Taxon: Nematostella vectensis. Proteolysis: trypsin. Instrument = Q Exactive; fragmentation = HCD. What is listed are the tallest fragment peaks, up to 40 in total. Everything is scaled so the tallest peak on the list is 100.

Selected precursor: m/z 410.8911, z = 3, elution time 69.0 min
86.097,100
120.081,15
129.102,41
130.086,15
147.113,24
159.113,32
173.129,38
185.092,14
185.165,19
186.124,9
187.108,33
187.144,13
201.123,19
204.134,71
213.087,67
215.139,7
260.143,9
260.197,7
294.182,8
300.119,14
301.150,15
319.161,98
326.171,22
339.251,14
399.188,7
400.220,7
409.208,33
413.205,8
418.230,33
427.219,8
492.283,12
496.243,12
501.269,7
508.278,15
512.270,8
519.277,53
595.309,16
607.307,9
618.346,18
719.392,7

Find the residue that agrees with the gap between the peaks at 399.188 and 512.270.
For a gap of 113.082, the match is leucine or isoleucine (L/I), with residue mass 113.084.

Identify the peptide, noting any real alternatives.
VSPDLTVTVN[Deamidated]GK (prob. 99%)

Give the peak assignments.
y1 +K = 147.113, y2 +G = 204.134, y3 +N[Deamidated] = 319.161, y4 +V = 418.230, y5 +T = 519.277, y5++ = 260.143, y6 +V = 618.346, y7 +T = 719.392, b2 +VS = 187.108, b4 +PD = 399.188, b5 +L = 512.270, y1-H2O = 129.102, y1-NH3 = 130.086, y2-H2O = 186.124, y3-H2O = 301.150, y4-H2O = 400.220, y5-H2O = 501.269, b6-H2O = 595.309, a2 = 159.113, internal TV-CO = 173.129, internal SP = 185.092, internal LT-CO = 187.144, internal TV = 201.123, internal PD = 213.087, internal LT = 215.139, internal SPD = 300.119, internal PDL = 326.171, internal SPDL = 413.205, internal PDLT = 427.219, L/I immonium = 86.097